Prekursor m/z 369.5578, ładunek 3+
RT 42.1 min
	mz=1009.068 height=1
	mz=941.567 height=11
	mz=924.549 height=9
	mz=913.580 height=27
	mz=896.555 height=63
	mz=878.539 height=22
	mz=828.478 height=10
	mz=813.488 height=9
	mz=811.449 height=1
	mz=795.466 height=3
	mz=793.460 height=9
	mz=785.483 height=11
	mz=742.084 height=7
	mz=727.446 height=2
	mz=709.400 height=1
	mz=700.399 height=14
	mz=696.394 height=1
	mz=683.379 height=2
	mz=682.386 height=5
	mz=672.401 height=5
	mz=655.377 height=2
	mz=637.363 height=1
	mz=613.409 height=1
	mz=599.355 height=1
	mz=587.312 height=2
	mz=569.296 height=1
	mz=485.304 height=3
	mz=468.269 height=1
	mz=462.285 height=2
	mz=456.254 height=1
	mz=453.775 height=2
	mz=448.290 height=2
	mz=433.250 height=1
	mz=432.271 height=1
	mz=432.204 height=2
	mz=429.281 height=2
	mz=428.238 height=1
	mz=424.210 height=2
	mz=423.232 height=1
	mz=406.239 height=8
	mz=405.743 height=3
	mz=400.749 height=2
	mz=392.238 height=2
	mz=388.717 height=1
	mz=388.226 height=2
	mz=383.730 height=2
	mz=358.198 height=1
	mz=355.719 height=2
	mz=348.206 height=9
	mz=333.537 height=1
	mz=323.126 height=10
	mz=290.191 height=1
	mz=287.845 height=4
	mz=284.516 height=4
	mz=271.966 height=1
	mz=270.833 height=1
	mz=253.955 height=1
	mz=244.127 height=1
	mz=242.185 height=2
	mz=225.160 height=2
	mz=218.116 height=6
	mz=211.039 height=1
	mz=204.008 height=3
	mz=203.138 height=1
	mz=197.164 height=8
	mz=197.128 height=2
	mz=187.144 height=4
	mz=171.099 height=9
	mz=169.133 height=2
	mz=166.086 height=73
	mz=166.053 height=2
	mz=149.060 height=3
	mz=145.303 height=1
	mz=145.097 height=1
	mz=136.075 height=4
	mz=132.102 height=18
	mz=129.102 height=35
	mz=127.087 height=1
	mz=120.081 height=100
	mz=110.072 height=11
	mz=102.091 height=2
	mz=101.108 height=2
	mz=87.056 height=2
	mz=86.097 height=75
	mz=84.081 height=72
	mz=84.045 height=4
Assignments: 166.086: y(1); 433.250: y(7)²⁺; 242.185: b(2); 485.304: b(4); 613.409: b(5); 727.446: b(6); 828.478: b(7); 941.567: b(8); 225.160: b(2)-NH3; 355.719: b(6)-NH3²⁺; 405.743: b(7)-H2O²⁺; 406.239: b(7)-NH3²⁺; 924.549: b(8)-NH3; 462.285: b(8)-H2O²⁺; 101.108: a(1); 913.580: a(8); 244.127: internal KD; 84.081: imm. K-NH3; 86.097: imm. L/I; 87.056: imm. N; 120.081: imm. F
First choice: KLKDKNTLF, probability 99%
Modified residues: none
Molecular formula: C51H87N13O14
Monoisotopic mass: 1105.6495 Da
Mass error: +1.8 ppm
Intensity explained: 54%
Source protein: Structural maintenance of chromosomes flexible hinge domain-containing protein 1 (SMCHD1, A6NHR9)
Location: 534-542
Species: Homo sapiens

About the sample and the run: Organism of origin: Homo sapiens. The sample: extract: MHC class I immunoprecipitated peptides. The peptides were analyzed without enzymatic digestion. Acquisition was done on orbitrap.